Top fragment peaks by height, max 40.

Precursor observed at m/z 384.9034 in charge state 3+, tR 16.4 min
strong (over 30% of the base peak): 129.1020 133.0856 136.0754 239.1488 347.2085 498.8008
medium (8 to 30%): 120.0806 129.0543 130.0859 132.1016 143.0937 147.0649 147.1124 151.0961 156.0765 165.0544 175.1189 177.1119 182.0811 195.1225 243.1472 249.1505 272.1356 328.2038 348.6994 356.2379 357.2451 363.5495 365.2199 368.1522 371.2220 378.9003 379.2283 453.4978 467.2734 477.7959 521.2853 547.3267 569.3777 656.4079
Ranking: {"RPSRSPLRAL": 0.90}
Formula: C49H89N19O13
Precursor mass error: -0.3 ppm
Bonds covered: 4 of 9
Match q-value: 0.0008
Protein match: IGF-like family receptor 1 (IGFLR1, Q9H665)
Protein positions: 303-312
Observed mass: 1151.688 Da
Order not fixed by the main ion series: P2-R4, P6-A9
Labelled peaks: y9²⁺ (498.80); y1 (132.10); p-NH3³⁺ (379.23); y5 (569.38); b4²⁺ (249.15); p-H2O³⁺ (378.90); y6 (656.41); b8-NH3²⁺ (467.27)

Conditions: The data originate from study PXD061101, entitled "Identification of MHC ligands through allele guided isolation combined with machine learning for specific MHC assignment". Sample origin: Homo sapiens. Sample conditions: strain: LP-1; material: cell line MHC class I immunopeptides; extract: 20% acetonitrile C18 elution. Enzyme field: none; sample not digested. MS instrument: Q Exactive | fragmentation: HCD.